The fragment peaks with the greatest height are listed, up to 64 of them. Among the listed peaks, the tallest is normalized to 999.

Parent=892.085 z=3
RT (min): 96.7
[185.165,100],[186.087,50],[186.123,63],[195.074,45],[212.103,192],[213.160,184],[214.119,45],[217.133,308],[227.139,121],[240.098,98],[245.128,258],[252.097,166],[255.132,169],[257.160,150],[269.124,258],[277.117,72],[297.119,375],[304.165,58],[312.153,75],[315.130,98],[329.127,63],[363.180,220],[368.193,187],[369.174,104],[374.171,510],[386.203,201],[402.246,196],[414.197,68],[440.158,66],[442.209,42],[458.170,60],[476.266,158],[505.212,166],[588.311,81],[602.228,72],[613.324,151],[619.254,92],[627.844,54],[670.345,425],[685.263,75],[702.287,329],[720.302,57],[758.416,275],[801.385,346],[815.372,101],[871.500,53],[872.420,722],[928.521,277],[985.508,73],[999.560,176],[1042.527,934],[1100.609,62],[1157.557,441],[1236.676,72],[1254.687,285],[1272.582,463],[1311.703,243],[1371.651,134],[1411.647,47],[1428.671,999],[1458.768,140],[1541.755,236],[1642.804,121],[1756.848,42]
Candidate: EAGGVPFEMNTIGVDDGIAMGHIGMR
Certainty: 0.99
Alternative assignments: -
Molecular formula: C113H180N32O37S3
Explained intensity: 63%
What each peak is:
internal AGG 186.087
internal GGV 214.119
internal PF-CO 217.133
b3-H2O 240.098
internal PF 245.128
internal FE 277.117
b4-H2O 297.119
b4 315.130
y3 363.180
internal PFE 374.171
a5 386.203
b5 414.197
y4 476.266
internal PFEM 505.212
y5 613.324
internal PFEMN 619.254
y6 670.345
internal PFEMNT 720.302
y7 801.385
y8 872.420
y9 985.508
y10 1042.527
y11 1157.557
y12 1272.582
y13 1371.651
y14-NH3 1411.647
y14 1428.671
y15 1541.755
y16 1642.804
y17 1756.848
Probable second peptide in the scan: VLIFGPGTAGIGIADQVR [z=2] - b2 213.160, y3 402.246, y5 588.311, y7 758.416, y8 871.500, y9 928.521, y10 999.560, y11 1100.609, y13 1254.687, y14 1311.703, y15 1458.768

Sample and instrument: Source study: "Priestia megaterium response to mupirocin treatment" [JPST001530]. Material from Priestia megaterium NBRC 15308 = ATCC 14581 was analysed. Experimental condition: strain: NBRC 15308 (ATCC 14581). Proteolysis: trypsin. Run on Q Exactive.